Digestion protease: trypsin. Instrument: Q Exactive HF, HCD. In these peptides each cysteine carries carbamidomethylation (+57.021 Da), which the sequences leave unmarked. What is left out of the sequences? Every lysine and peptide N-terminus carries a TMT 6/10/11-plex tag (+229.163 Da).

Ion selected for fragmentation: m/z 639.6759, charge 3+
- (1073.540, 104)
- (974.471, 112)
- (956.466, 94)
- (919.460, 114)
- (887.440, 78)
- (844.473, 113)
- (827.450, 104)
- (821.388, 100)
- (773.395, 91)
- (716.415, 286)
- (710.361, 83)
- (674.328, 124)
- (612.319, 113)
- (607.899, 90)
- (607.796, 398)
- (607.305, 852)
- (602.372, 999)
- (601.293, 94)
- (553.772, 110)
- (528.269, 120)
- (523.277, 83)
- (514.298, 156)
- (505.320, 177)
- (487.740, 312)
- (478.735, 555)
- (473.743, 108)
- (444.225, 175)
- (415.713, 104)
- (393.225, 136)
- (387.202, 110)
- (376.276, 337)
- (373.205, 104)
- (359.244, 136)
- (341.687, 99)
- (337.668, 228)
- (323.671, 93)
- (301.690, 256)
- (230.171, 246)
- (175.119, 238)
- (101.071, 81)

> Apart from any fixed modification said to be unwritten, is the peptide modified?
Negative.

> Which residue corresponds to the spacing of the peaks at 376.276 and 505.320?
A residue mass of 129.043, that of glutamate (E), matches the observed gap of 129.044.

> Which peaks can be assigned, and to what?
* 376.276 = y1 +K
* 505.320 = y2 +E
* 602.372 = y3 +P
* 301.690 = y3 2+
* 716.415 = y4 +N
* 844.473 = y5 +Q
* 514.298 = b2 +FH
* 674.328 = b3 +C
* 337.668 = b3 2+
* 773.395 = b4 +V
* 387.202 = b4 2+
* 415.713 = b5 2+ +G
* 887.440 = b6 +G
* 444.225 = b6 2+
* 974.471 = b7 +S
* 487.740 = b7 2+
* 1073.540 = b8 +V
* 827.450 = y5-NH3
* 956.466 = b7-H2O
* 478.735 = b7-H2O 2+
* 528.269 = b8-H2O 2+
* 101.071 = imm Q
* 230.171 = tag ion

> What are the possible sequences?
1. FHCVGGSVQNPEK (confident, 99%)

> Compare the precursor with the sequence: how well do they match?
From the calculated m/z, 639.6733, an error of +4.1 ppm follows.